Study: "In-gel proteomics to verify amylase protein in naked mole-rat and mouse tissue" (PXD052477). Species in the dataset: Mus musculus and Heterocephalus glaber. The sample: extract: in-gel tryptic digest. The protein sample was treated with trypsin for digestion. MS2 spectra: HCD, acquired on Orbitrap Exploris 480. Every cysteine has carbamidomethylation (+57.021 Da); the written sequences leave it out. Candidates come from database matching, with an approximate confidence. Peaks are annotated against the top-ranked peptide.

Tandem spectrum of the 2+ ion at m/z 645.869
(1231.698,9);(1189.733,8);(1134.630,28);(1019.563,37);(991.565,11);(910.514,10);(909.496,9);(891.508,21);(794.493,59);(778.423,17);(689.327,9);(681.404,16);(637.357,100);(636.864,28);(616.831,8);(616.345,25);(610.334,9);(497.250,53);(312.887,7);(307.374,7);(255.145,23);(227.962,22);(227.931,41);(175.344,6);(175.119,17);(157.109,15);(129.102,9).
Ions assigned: 637.357 is precursor-NH3 2+, 794.493 is y7, 497.250 is b4, 1019.563 is b9, 636.864 is precursor-H2O 2+, 1134.630 is y10, 255.145 is y2-NH3, 891.508 is b8, 175.119 is y1, 778.423 is b7, 681.404 is y6, 157.109 is y1-H2O, 610.334 is b5
Assignment: RPQDLPAIQPR - 0.99
Intensity explained: 70%; Measured neutral mass: 1289.723 Da; Residues whose order the peaks leave open: P2-D4, P6-A7